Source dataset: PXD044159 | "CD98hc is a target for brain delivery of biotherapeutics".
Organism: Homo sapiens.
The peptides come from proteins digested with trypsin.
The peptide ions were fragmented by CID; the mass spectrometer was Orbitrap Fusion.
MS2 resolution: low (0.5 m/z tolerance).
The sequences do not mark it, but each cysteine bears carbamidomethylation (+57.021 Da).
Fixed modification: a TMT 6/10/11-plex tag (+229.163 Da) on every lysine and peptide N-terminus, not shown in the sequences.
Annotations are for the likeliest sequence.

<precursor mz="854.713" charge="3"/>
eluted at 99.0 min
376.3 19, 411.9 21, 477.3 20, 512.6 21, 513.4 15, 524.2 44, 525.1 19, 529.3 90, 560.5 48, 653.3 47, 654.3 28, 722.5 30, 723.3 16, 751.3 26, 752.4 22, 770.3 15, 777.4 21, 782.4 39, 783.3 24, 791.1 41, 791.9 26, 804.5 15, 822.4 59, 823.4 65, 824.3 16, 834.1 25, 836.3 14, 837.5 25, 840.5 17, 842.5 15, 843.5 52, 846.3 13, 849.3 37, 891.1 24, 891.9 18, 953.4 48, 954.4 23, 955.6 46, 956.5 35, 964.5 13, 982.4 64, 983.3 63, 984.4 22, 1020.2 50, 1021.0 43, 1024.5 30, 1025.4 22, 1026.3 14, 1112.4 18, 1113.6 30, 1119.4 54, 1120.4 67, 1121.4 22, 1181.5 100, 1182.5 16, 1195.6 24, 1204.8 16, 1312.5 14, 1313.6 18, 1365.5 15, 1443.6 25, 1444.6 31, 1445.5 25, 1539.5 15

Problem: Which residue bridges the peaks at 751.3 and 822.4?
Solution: The gap comes to 71.1. The residue that fits is alanine (A), residue mass 71.0.

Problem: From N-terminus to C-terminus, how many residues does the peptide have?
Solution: 19 residues.

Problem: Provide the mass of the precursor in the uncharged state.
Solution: The neutral mass is 2561.117 Da, from (m/z − 1.00728) × 3.

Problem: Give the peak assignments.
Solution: 982.4 = y7, 822.4 = b5, 1119.4 = y8, 1020.2 = b16²⁺, 560.5 = y8²⁺, 953.4 = b6, 653.3 = y4, 955.6 = b15²⁺, 524.2 = y3, 791.1 = b12²⁺, 782.4 = y5, 722.5 = b11²⁺, 1024.5 = b7, 751.3 = b4, 1443.6 = b11, 891.1 = b14²⁺, 783.3 = y5 M+1, 954.4 = b6 M+1, 1025.4 = b7 M+1, 477.3 = b6²⁺, 376.3 = b4²⁺, 525.1 = y3 M+1, 770.3 = y12²⁺, 1312.5 = b10, 836.3 = y6-NH3, 846.3 = b13-H2O²⁺

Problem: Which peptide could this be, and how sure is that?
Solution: TQYEAMASSNMHEAEEWYR 99%

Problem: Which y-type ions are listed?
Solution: y3, y4, y5, y7, y8 and y12.

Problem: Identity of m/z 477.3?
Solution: At m/z 477.3 the ion is b6²⁺, which denotes the first 6 residues (TQYEAM), charge 2+.